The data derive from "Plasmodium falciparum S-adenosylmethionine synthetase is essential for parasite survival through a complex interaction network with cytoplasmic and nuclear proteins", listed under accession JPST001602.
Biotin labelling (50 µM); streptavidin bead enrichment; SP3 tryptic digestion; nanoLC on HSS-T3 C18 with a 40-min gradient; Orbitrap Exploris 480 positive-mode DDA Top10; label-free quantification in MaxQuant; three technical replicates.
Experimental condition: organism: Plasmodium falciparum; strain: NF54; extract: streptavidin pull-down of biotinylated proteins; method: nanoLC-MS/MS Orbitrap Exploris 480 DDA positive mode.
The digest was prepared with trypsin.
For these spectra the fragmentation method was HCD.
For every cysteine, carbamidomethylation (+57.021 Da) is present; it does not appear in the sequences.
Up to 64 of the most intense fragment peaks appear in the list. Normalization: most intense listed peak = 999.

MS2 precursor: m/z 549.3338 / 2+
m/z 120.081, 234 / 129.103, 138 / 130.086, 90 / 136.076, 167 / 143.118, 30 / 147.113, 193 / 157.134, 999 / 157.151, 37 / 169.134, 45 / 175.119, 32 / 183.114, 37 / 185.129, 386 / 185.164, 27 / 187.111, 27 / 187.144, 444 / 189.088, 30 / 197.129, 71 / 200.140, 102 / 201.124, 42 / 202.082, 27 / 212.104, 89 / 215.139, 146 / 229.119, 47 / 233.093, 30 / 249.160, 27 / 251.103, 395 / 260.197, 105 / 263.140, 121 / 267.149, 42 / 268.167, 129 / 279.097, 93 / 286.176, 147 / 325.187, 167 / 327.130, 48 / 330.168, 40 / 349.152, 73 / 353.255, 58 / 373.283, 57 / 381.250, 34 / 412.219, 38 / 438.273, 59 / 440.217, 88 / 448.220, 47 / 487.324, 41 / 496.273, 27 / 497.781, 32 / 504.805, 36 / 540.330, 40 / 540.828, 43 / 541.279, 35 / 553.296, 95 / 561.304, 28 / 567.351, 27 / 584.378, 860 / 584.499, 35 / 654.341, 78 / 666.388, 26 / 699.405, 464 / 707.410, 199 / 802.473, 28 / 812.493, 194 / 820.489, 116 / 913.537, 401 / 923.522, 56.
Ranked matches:
* ALTIDPNLLK: confident
PTMs: none | Molecular formula: C50H88N12O15 | Monoisotopic mass: 1096.6492 Da | Cleavages seen: 8 of 9 | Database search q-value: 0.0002 | Order not fixed by the main ion series: A1-L2
Explained peaks: 129.10: y1-H2O; 130.09: y1-NH3; 147.11: y1; 157.13: a2; 185.13: b2; 187.14: int LT-CO; 197.13: int LT-H2O; 201.12: int ID-CO; 212.10: int PN; 215.14: int LT; 229.12: int ID; 260.20: y2; 268.17: b3-H2O; 286.18: b3; 325.19: int PNL; 327.13: int DPN; 330.17: int TID; 373.28: y3; 381.25: b4-H2O; 438.27: int PNLL; 440.22: int IDPN; 487.32: y4; 496.27: b5-H2O; 504.81: y9-H2O^2; 540.33: p-H2O^2; 540.83: p-H2O^2 M+1; 567.35: y5-NH3; 584.38: y5; 699.41: y6; 812.49: y7; 913.54: y8